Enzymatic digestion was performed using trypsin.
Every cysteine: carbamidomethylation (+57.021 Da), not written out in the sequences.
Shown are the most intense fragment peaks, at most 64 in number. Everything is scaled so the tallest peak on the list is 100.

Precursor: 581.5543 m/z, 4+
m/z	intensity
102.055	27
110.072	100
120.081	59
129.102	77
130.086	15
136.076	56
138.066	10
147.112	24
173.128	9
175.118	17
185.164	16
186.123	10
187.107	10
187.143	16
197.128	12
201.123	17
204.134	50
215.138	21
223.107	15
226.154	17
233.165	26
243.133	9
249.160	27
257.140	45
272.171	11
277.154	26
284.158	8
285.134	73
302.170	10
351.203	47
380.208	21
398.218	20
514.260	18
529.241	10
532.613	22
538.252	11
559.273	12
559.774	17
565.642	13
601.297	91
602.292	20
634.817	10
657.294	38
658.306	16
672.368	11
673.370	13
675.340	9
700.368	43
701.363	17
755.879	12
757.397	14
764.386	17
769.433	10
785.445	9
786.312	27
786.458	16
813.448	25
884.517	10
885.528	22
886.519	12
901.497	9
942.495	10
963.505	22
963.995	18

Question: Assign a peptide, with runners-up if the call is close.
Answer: HFISGDEPKEKLELVSYFGK
ID confidence: near certain, 99%

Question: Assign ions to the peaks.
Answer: 147.112 is y1+ | 204.134 is y2+ | 351.203 is y3+ | 514.260 is y4+ | 601.297 is y5+ | 700.368 is y6+ | 813.448 is y7+ | 942.495 is y8+ | 769.433 is y13++ | 963.505 is y17++ | 285.134 is b2+ | 398.218 is b3+ | 657.294 is b6+ | 634.817 is b11++ | 755.879 is b13++ | 129.102 is y1-H2O+ | 130.086 is y1-NH3+ | 186.123 is y2-H2O+ | 187.107 is y2-NH3+ | 380.208 is b3-H2O+ | 257.140 is a2+ | 173.128 is internal IS-CO | 201.123 is internal IS | 215.138 is internal LE-CO | 226.154 is internal PK | 243.133 is internal LE | 102.055 is imm(E) | 110.072 is imm(H) | 120.081 is imm(F) | 136.076 is imm(Y)

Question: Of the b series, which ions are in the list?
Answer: b2, b3, b6, b11 and b13.

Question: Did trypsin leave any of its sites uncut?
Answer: 2 in total, after K9 and K11.

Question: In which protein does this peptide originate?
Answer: 2',3'-cyclic-nucleotide 3'-phosphodiesterase (Cnp, P16330), residues 224 to 243.